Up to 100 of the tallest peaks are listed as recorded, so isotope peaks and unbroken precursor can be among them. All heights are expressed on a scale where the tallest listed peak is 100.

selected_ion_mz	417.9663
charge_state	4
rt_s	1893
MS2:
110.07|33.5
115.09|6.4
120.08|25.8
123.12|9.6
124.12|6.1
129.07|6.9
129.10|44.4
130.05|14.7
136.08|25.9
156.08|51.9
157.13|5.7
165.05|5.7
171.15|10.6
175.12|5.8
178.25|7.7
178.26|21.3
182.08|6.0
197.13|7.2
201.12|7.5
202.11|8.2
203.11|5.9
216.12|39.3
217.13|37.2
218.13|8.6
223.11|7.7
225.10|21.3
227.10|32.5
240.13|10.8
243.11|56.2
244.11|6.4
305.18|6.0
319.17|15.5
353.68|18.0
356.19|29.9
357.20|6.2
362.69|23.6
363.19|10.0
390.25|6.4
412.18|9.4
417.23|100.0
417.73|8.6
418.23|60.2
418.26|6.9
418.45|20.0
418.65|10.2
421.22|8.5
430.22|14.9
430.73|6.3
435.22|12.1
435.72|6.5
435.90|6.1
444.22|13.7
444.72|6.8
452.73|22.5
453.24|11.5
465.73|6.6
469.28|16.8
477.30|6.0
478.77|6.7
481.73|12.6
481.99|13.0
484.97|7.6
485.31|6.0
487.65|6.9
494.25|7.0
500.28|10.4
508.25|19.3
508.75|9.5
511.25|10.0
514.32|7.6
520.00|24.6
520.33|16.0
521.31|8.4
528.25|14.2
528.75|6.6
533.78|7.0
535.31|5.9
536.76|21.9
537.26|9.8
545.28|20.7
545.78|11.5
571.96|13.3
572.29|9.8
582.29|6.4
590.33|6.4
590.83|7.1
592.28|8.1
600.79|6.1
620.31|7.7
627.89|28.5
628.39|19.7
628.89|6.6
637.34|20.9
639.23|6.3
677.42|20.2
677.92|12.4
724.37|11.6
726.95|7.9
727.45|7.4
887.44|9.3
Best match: ERTIHSYQGQIISH (99%)
Calculated monoisotopic mass: 1667.8380 Da
Share of listed intensity explained: 34%
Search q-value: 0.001
Taxon: Homo sapiens
Residues the ladder does not order: E1-I4
Identified fragments: 156.08 [y1], 243.11 [y2], 356.19 [y3], 469.28 [y4], 500.28 [b4], 637.34 [b5], 319.17 [b5++], 724.37 [b6], 362.69 [b6++], 887.44 [b7], 444.22 [b7++], 508.25 [b8++], 536.76 [b9++], 600.79 [b10++], 225.10 [y2-H2O], 620.31 [b5-NH3], 353.68 [b6-H2O++], 435.22 [b7-H2O++], 528.25 [b9-NH3++], 592.28 [b10-NH3++], 110.07 [imm. H], 136.08 [imm. Y], 244.11 [y2 isotope], 357.20 [y3 isotope], 363.19 [b6++ isotope], 435.72 [b7-H2O++ isotope], 444.72 [b7++ isotope], 508.75 [b8++ isotope], 528.75 [b9-NH3++ isotope], 537.26 [b9++ isotope]

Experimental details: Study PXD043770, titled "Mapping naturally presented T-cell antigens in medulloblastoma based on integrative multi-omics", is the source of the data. In terms of species, the sample is from Homo sapiens. Sample details: material: brain tumor tissue; clinical group: medulloblastoma; extract: HLA class II immunoprecipitation (Tü39 and L243). No protease was added before measurement. MS2 spectra: HCD, acquired on Orbitrap Fusion Lumos.